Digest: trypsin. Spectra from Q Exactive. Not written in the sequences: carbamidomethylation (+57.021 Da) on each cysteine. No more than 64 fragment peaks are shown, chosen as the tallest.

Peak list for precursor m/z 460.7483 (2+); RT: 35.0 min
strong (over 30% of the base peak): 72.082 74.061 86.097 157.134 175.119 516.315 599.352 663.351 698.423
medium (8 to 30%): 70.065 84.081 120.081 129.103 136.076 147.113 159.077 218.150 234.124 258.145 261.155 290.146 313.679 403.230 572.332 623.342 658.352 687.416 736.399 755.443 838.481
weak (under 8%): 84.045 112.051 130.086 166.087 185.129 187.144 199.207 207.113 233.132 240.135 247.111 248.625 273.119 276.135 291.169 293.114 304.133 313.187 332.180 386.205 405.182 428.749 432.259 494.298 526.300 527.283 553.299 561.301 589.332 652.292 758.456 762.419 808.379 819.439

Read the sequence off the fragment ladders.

The 2+ precursor ion, m/z 460.7483, has neutral mass 919.482 Da.

y ions read from the C-terminal end; the starting point is water plus a proton (19.018):
y1 175.119: +156.101 = R
y2 290.146: +115.027 = D
y3 403.230: +113.084 = L/I
y4 516.315: +113.085 = L/I
y5 663.351: +147.036 = M(+15.99)
y6 762.419: +99.068 = V
y7 819.439: +57.020 = G
Step from the last y ion to MH+: 101.05 = T

b ladder, starting at 1.007 for a proton, read from the N-terminus:
b2 159.077: +158.070 = a gap that could be A + S, or G + T
b3 258.145: +99.068 = V
b4 405.182: +147.037 = M(+15.99)

Matched peptide: TGVM(ox)LIDR. Calculated mass: 919.480 Da. Caveat: nothing in these steps tells L from I.

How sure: firm
Peak assignments: 72.08 (V immonium), 74.06 (a1), 86.10 (L/I immonium), 159.08 (b2), 175.12 (y1), 240.14 (b3-H2O), 247.11 (VM(ox) internal), 258.15 (b3), 273.12 (y2-NH3), 290.15 (y2), 304.13 (GVM(ox) internal), 332.18 (y5++), 386.21 (y3-NH3), 403.23 (y3), 405.18 (b4), 428.75 (prec-CH4SO++), 516.32 (y4), 599.35 (y5-CH4SO), 663.35 (y5), 698.42 (y6-CH4SO), 755.44 (y7-CH4SO), 762.42 (y6), 819.44 (y7)